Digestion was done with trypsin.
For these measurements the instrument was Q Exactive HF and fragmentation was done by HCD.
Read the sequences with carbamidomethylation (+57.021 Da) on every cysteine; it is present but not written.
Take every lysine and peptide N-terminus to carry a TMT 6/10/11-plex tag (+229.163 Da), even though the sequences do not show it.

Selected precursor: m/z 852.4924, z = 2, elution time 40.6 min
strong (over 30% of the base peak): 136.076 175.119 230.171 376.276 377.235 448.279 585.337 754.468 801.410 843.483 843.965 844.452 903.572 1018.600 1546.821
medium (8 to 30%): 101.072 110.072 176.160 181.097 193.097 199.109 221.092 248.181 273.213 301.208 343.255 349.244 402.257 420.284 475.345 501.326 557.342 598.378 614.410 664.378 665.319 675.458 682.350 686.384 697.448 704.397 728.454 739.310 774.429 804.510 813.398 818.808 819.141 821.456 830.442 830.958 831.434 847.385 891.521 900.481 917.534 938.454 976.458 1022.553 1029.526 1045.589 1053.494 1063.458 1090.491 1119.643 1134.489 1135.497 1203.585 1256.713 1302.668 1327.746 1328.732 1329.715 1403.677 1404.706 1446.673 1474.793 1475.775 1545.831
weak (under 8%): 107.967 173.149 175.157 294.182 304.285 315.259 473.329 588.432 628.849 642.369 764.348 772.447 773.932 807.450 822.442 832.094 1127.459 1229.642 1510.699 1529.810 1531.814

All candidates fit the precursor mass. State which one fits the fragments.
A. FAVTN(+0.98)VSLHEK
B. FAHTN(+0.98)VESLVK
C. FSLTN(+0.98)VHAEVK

(B)
Matched b and y ion counts: 8 for A, 20 for B and 6 for C.

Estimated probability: 99%
Peak assignments:
| m/z | ion |
|---|---|
| 110.072 | imm(H) |
| 230.171 | tag ion |
| 349.244 | a1 |
| 376.276 | y1 |
| 377.235 | b1 |
| 420.284 | a2 |
| 448.279 | b2 |
| 475.345 | y2 |
| 557.342 | a3 |
| 585.337 | b3 |
| 588.432 | y3 |
| 628.849 | y9^2 |
| 664.378 | y10^2 |
| 675.458 | y4 |
| 686.384 | b4 |
| 801.410 | b5 |
| 804.510 | y5 |
| 843.483 | precursor-H2O^2 |
| 900.481 | b6 |
| 903.572 | y6 |
| 1018.600 | y7 |
| 1029.526 | b7 |
| 1119.643 | y8 |
| 1229.642 | b9 |
| 1256.713 | y9 |
| 1327.746 | y10 |